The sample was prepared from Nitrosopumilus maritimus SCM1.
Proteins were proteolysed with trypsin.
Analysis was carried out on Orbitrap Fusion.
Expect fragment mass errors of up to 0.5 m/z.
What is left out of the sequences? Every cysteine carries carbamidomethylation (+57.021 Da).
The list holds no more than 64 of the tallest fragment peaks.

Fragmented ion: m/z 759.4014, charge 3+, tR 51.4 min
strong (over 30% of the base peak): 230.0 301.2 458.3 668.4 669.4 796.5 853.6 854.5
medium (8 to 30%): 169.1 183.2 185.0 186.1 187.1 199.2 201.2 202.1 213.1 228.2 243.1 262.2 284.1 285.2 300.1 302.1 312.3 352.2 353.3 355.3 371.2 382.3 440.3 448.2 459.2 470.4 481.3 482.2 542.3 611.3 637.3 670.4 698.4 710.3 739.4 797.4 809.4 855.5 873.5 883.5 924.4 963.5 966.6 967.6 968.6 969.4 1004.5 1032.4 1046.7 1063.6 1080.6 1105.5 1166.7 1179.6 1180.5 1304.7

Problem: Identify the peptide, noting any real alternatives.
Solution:
#1 NDAFYVVDSVSLLGGAPLPVDK	high

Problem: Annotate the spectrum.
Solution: y2 +DK = 262.2, y4 +PV = 458.3, y6 +PL = 668.4, y7 +A = 739.4, y8 +G = 796.5, y9 +G = 853.6, y10 +L = 966.6, y12 +SL = 1166.7, b2 +ND = 230.0, b3 +A = 301.2, b4 +F = 448.2, b5 +Y = 611.3, b6 +V = 710.3, b7 +V = 809.4, b8 +D = 924.4, y4-H2O = 440.3, b2-NH3 = 213.1, b3-NH3 = 284.1, b11-H2O = 1179.6, y4 M+1 = 459.2, y6 M+1 = 669.4, y8 M+1 = 797.4, y9 M+1 = 854.5, y10 M+1 = 967.6, b11-H2O M+1 = 1180.5